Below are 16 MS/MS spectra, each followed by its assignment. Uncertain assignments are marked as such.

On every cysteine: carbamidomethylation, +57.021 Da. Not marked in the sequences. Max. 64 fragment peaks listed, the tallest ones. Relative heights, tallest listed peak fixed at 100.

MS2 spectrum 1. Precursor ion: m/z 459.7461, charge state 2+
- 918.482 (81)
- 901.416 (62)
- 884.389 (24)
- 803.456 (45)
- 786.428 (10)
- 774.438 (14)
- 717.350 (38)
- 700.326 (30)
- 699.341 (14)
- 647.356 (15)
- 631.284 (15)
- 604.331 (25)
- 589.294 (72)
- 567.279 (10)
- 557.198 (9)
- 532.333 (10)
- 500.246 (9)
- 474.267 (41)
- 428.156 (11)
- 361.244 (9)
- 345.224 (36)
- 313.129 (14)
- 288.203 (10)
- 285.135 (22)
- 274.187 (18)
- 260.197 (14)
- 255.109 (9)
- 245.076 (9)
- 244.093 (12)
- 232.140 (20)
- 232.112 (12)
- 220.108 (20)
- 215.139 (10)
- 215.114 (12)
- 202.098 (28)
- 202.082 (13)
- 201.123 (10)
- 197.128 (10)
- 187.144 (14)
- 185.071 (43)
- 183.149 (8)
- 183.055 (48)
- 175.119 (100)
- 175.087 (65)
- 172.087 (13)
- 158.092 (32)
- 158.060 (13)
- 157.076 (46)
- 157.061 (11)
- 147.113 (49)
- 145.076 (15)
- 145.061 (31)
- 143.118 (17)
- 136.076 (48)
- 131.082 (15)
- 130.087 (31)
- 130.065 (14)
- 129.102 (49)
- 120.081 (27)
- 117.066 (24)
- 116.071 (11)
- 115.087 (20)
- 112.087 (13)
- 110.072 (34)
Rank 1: DRDIMLR
Match confidence: highly likely, 95%
Calculated monoisotopic mass: 917.4753 Da | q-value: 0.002
Peak labels:
imm. R-NH3: 112.087
y1-NH3+: 158.092
y1+: 175.119
b2-NH3+: 255.109
y2+: 288.203
b4+: 500.246
y4+: 532.333
b5+: 631.284
y5+: 647.356
y6-NH3+: 786.428
y6+: 803.456
p+: 918.482

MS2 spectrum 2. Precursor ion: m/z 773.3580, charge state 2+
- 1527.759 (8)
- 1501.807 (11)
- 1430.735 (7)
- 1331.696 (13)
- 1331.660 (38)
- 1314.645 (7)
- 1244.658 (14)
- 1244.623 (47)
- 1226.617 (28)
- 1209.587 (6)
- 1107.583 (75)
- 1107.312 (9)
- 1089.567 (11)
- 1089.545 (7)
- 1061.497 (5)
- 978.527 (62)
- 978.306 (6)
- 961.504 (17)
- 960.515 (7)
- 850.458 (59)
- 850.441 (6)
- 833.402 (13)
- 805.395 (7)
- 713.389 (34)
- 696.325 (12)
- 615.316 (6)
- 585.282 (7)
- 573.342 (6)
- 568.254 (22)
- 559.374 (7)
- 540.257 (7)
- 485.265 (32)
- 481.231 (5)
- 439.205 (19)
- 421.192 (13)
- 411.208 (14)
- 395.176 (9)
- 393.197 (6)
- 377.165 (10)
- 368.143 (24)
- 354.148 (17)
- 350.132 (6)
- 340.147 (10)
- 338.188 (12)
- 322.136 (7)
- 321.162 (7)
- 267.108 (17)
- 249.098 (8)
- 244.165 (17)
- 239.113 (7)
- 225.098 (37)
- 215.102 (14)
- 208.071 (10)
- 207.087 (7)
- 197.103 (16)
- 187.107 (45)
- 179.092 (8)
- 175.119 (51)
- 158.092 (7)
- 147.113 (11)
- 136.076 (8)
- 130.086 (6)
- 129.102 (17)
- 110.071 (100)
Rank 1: unassigned

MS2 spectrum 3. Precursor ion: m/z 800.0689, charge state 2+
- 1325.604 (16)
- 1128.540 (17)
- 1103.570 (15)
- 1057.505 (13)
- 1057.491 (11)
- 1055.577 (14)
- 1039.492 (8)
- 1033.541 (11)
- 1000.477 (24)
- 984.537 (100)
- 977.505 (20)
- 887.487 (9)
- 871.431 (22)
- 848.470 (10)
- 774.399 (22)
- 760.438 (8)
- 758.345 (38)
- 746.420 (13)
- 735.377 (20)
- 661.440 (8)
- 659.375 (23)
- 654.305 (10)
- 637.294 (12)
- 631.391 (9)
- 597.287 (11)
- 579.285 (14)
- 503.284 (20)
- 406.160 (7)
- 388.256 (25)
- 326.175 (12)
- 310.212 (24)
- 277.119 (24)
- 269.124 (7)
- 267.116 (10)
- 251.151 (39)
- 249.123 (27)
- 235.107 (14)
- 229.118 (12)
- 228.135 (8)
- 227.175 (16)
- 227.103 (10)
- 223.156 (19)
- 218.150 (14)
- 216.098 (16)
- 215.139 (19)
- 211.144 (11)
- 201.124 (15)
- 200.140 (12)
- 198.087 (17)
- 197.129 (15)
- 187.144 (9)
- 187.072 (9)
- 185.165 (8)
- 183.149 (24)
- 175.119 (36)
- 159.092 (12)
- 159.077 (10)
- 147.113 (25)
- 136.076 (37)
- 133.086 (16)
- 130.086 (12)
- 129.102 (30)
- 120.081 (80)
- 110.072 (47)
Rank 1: no confident match

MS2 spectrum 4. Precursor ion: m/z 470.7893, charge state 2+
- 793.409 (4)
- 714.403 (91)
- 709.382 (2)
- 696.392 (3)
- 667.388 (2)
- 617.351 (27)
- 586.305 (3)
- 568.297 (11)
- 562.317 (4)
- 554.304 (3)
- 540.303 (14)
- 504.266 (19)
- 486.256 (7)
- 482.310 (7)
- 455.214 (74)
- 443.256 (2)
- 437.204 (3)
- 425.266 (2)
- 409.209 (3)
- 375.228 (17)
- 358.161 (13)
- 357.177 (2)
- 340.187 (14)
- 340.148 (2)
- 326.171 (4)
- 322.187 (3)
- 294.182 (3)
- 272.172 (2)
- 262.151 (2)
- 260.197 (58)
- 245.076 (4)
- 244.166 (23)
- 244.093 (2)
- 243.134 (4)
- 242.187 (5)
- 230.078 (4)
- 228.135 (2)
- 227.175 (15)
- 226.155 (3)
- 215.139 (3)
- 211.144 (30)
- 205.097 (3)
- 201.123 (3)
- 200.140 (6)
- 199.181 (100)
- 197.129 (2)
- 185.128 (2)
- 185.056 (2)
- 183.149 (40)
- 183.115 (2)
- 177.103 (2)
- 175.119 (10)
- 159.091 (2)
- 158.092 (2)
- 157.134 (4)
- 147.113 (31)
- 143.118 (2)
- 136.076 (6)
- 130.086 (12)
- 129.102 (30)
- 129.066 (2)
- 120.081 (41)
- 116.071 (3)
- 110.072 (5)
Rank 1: LIPIEDLK
Match confidence: highly likely, 95%
Calculated monoisotopic mass: 939.5641 Da | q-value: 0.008
Peak labels:
y1-H2O+: 129.102
y1-NH3+: 130.086
y1+: 147.113
IP-CO internal: 183.149
a2+: 199.181
IP internal: 211.144
IE-CO internal: 215.139
b2+: 227.175
y2-H2O+: 242.187
IE internal: 243.134
ED internal: 245.076
y2+: 260.197
IED-H2O internal: 340.148
PIE internal: 340.187
IED internal: 358.161
y3+: 375.228
PIED internal: 455.214
y4-H2O+: 486.256
y4+: 504.266
PIEDL internal: 568.297
y5+: 617.351
y6-H2O+: 696.392
y6+: 714.403

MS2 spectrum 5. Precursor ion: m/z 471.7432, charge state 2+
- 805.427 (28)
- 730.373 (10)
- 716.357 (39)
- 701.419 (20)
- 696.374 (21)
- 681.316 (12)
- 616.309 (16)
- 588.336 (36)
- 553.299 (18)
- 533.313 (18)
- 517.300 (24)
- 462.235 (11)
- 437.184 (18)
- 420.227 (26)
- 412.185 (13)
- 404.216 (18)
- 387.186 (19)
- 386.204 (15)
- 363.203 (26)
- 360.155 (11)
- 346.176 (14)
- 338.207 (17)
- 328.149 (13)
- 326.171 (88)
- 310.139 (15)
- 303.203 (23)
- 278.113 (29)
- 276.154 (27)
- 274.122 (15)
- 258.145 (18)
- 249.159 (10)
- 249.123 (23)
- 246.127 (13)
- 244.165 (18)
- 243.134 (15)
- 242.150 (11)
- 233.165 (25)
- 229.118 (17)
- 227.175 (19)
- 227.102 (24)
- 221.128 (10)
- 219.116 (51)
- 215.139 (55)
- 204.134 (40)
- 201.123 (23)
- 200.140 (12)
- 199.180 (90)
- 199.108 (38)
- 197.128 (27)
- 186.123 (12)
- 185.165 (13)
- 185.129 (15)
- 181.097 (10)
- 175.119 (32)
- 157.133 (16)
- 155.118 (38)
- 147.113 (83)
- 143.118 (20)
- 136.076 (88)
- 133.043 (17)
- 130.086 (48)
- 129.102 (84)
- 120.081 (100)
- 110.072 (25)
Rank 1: M[+15.9949]VYLCIK
Match confidence: more likely than not, 75%
Alternatives: something unlisted (less likely, 25%)
Peak labels:
y1-H2O+: 129.102
y1-NH3+: 130.086
imm. C(cam): 133.043
imm. Y: 136.076
y1+: 147.113
a2+: 219.116
b3-CH4SO+: 346.176
y3+: 420.227
y4+: 533.313
y5+: 696.374

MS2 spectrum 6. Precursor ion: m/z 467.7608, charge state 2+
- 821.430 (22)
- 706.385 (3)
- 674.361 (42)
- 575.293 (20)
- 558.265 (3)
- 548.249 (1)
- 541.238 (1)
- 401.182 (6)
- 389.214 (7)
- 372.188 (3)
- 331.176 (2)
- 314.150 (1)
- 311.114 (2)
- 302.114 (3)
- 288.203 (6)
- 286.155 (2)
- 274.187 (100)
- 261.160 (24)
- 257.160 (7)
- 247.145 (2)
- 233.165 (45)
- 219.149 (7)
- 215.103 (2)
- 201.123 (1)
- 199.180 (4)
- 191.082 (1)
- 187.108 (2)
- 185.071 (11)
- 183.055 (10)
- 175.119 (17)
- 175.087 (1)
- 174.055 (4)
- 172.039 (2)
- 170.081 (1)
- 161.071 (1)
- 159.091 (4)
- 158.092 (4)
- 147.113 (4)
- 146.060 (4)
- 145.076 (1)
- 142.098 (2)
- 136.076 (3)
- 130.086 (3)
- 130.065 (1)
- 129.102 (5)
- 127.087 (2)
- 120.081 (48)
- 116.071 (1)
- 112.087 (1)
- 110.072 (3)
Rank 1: IFVWDVR
Match confidence: highly likely, 95%
Calculated monoisotopic mass: 933.5072 Da | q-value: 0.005
Peak labels:
imm. R-NH3: 112.087
imm. F: 120.081
y1-NH3+: 158.092
imm. W: 159.091
y1+: 175.119
DV-CO internal: 187.108
DV internal: 215.103
FV-CO internal: 219.149
a2+: 233.165
FV internal: 247.145
y2-NH3+: 257.160
b2+: 261.160
y2+: 274.187
VW internal: 286.155
WD internal: 302.114
y3-NH3+: 372.188
y3+: 389.214
VWD internal: 401.182
FVWD internal: 548.249
y4-NH3+: 558.265
y4+: 575.293
y5+: 674.361
y6+: 821.430

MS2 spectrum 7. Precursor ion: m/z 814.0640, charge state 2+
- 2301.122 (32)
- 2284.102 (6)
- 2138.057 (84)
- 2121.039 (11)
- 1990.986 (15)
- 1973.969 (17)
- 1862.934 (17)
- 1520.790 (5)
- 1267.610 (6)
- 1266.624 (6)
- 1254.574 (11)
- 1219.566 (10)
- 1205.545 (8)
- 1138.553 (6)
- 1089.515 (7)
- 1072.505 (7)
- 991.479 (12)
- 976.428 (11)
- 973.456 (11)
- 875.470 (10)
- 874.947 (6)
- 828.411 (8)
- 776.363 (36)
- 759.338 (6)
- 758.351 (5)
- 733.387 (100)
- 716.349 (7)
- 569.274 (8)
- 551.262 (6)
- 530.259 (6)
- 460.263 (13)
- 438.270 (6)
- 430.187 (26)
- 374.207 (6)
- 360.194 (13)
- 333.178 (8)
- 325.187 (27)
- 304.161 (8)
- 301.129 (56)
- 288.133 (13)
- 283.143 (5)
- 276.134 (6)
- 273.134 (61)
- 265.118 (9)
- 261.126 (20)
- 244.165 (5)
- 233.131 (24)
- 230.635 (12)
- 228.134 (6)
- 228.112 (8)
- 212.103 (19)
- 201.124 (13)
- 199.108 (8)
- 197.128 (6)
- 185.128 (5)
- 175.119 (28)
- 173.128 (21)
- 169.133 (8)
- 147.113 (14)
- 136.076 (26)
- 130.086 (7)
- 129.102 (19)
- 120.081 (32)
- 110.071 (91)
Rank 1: no confident match

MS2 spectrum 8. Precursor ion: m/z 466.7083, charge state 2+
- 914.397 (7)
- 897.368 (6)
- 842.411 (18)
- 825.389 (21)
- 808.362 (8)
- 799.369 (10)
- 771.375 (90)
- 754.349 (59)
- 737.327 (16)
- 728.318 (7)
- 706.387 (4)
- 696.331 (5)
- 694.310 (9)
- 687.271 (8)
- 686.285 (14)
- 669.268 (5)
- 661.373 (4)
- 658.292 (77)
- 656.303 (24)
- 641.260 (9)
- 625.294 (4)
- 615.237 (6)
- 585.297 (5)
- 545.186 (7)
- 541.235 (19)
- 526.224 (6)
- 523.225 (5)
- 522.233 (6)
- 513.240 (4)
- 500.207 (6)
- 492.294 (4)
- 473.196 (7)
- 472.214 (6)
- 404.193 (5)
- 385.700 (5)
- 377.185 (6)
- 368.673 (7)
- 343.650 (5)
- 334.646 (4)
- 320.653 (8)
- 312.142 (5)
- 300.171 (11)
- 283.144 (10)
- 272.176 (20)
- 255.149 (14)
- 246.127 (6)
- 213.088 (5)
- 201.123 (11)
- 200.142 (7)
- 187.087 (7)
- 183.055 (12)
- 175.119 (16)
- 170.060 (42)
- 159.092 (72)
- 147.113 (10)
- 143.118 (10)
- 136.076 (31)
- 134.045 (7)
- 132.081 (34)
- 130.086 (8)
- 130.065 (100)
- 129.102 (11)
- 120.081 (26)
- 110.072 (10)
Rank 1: no confident match

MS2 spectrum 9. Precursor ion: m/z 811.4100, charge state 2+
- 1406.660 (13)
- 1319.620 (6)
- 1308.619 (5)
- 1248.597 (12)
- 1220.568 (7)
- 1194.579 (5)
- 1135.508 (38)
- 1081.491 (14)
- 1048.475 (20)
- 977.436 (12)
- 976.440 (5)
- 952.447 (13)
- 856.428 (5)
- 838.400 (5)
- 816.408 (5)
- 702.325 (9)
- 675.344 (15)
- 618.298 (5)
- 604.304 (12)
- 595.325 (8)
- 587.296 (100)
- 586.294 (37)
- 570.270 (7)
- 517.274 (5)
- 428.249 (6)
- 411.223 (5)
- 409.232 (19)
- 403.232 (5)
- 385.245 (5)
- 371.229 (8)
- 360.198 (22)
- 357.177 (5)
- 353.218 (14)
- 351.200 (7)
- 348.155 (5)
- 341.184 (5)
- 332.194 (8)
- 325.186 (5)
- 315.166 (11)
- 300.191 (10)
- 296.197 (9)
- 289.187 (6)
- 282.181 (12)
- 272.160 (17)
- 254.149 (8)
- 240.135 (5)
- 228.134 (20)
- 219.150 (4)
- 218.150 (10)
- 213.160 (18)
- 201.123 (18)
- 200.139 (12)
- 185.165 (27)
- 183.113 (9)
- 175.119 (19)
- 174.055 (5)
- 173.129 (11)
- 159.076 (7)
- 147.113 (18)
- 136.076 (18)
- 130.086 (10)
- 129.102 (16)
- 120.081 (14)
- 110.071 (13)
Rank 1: no peptide assigned

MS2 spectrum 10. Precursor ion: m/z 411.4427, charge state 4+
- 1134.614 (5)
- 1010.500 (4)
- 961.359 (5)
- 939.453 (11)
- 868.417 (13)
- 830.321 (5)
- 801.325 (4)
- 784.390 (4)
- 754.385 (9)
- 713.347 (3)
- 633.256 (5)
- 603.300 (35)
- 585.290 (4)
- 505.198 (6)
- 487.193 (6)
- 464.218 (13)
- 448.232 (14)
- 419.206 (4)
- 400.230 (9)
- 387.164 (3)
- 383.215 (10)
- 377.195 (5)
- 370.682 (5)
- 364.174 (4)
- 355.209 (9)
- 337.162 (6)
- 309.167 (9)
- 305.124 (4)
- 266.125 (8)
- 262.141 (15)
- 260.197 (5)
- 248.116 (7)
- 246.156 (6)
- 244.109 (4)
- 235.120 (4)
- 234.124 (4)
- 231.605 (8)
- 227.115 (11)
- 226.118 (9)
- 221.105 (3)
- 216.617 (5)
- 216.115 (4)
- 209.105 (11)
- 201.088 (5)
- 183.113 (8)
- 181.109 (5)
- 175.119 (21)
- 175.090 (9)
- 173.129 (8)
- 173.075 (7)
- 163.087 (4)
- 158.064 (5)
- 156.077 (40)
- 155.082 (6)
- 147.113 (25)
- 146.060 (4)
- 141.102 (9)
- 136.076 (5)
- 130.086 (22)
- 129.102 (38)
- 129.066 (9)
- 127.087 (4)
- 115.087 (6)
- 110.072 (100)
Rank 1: not identified

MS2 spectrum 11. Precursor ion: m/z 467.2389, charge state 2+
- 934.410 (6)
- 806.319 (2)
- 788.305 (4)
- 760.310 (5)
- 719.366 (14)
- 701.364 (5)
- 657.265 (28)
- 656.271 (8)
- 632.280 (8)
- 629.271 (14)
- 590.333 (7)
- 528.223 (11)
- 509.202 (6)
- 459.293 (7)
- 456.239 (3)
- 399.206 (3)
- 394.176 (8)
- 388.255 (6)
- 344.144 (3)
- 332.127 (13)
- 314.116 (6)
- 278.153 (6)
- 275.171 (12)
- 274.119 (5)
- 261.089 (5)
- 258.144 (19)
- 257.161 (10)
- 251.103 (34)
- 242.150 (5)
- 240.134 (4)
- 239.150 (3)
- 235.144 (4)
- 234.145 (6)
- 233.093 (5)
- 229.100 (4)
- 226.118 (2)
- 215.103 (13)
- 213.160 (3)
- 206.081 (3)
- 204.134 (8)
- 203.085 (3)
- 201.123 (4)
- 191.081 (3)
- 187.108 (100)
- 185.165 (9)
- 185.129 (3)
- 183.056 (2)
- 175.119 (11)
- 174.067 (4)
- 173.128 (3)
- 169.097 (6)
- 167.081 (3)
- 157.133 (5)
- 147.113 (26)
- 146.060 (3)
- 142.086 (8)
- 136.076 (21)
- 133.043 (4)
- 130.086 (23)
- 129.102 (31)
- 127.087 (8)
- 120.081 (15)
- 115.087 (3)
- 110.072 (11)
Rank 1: DVEMAIQK
Match confidence: almost certain, 98%
Calculated monoisotopic mass: 932.4637 Da | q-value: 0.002
Peak labels:
y1-H2O+: 129.102
y1-NH3+: 130.086
y1+: 147.113
a2+: 187.108
b2+: 215.103
y2-H2O+: 257.161
y2-NH3+: 258.144
y2+: 275.171
EMA-H2O internal: 314.116
EMA internal: 332.127
b3+: 344.144
y3+: 388.255
y4+: 459.293
y5+: 590.333
y6-H2O+: 701.364

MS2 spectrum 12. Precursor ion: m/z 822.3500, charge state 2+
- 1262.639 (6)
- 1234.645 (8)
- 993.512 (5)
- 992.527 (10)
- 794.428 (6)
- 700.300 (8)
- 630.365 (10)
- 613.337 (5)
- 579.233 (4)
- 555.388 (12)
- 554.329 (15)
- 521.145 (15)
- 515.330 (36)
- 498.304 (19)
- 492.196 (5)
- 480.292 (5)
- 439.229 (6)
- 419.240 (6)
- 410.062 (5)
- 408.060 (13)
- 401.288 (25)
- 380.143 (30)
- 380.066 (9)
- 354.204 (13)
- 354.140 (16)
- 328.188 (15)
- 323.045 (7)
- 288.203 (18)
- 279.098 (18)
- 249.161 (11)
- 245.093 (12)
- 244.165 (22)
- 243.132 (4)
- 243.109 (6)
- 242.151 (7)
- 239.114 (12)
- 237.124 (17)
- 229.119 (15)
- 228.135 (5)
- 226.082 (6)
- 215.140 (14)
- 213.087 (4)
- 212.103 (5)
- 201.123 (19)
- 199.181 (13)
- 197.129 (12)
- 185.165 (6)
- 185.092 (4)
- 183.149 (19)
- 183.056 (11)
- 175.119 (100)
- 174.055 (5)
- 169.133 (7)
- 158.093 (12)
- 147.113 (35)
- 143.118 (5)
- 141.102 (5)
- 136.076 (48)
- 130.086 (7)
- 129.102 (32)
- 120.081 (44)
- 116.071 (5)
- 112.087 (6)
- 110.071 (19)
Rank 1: no confident match

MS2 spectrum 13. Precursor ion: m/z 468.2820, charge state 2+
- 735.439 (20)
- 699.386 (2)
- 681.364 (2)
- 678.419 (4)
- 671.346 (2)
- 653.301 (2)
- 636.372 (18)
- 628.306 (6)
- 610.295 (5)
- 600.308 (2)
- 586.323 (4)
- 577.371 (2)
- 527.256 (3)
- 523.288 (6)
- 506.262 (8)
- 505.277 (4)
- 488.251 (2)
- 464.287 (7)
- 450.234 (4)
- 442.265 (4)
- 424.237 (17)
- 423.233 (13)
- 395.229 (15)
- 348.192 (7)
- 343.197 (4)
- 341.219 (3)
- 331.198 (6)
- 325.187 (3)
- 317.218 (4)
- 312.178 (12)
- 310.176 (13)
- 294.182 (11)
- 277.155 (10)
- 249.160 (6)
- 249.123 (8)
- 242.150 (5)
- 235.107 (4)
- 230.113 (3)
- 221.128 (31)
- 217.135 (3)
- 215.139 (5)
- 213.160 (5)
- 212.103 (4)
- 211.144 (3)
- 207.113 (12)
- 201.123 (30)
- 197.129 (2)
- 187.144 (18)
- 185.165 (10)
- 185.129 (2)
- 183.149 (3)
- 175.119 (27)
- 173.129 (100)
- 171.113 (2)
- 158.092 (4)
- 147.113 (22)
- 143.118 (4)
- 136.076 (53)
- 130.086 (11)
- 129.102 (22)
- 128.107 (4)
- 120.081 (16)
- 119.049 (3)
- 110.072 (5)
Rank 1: SLVLQTFK
Match confidence: highly likely, 95%
Calculated monoisotopic mass: 934.5488 Da | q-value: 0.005
Peak labels:
imm. F: 120.081
y1-H2O+: 129.102
y1-NH3+: 130.086
y1+: 147.113
a2+: 173.129
LV-CO internal: 185.165
b2+: 201.123
QT-H2O internal: 212.103
LV internal: 213.160
TF-CO internal: 221.128
QT internal: 230.113
LQ internal: 242.150
TF internal: 249.123
y2-NH3+: 277.155
y2+: 294.182
y5-NH3++: 310.176
LQT-H2O internal: 325.187
VLQ internal: 341.219
LQT internal: 343.197
y3+: 395.229
VLQT internal: 442.265
y4-H2O+: 505.277
y4-NH3+: 506.262
y4+: 523.288
y5+: 636.372
y6+: 735.439

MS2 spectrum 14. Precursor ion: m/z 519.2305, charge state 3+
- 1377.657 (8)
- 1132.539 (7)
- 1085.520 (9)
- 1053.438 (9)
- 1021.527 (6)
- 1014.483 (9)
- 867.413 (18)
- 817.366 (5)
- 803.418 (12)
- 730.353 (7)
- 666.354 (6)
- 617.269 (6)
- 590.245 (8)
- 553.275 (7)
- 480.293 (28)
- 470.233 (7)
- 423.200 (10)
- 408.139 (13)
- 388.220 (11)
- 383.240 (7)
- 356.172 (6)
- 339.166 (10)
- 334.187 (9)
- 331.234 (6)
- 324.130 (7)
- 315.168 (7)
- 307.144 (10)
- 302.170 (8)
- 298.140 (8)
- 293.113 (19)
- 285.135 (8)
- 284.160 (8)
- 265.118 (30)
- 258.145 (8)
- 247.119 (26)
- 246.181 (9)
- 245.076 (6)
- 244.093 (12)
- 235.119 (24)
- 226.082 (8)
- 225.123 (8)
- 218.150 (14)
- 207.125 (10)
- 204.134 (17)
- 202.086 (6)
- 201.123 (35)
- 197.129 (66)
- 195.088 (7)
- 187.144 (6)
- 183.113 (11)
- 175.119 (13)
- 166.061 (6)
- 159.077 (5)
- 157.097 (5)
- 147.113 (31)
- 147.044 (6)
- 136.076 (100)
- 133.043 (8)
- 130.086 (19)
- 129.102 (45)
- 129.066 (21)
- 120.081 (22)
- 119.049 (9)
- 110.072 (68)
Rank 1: unassigned

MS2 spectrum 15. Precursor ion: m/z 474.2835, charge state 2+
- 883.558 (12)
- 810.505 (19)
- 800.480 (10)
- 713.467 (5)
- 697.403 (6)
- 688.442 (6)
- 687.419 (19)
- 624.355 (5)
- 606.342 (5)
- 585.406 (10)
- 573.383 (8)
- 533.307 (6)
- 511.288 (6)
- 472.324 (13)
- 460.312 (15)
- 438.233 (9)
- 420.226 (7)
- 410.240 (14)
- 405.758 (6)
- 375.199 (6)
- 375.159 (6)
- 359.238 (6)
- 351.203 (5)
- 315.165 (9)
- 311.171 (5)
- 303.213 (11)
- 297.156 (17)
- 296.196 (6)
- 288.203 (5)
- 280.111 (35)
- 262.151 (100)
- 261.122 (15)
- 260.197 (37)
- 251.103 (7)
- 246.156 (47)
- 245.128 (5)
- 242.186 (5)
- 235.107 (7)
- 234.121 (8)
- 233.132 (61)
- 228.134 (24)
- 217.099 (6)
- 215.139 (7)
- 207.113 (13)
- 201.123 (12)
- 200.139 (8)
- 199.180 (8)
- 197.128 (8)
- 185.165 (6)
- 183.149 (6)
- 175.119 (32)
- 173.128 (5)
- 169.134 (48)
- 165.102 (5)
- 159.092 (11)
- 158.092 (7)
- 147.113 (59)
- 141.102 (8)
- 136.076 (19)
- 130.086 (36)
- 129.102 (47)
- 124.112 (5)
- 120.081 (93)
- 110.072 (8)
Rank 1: no reliable match

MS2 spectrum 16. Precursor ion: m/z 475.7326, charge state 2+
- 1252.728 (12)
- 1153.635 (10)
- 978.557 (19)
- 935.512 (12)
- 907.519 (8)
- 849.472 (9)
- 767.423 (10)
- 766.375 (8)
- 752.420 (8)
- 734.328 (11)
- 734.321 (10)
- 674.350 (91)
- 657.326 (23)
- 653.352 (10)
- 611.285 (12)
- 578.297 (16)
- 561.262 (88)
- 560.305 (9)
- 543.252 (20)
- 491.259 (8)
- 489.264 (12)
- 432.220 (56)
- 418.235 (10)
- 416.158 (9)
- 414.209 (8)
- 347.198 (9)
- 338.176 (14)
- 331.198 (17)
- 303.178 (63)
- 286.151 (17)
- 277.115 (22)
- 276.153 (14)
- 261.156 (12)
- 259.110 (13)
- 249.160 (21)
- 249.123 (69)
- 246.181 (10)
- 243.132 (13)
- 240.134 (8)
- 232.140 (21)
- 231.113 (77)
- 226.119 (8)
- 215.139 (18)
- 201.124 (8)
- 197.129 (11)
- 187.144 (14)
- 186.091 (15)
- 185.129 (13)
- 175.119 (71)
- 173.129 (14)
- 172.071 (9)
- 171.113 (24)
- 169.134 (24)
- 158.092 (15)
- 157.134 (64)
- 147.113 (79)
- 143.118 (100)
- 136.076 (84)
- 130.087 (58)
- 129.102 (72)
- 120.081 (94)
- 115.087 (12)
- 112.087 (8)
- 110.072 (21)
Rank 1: EFLEEQR
Match confidence: highly likely, 90%
Calculated monoisotopic mass: 949.4505 Da | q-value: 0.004
Peak labels:
imm. R-NH3: 112.087
imm. F: 120.081
y1-NH3+: 158.092
y1+: 175.119
a2+: 249.123
b2-H2O+: 259.110
b2+: 277.115
y2-NH3+: 286.151
y2+: 303.178
y3-H2O+: 414.209
y3+: 432.220
y4-H2O+: 543.252
y4+: 561.262
y5-NH3+: 657.326
y5+: 674.350

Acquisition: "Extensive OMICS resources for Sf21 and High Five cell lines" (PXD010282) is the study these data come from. Species in the dataset: Spodoptera frugiperda and Trichoplusia ni. Proteolytic enzyme: trypsin. Fragment peaks have been charge-reduced to 1+ wherever their charge could be determined.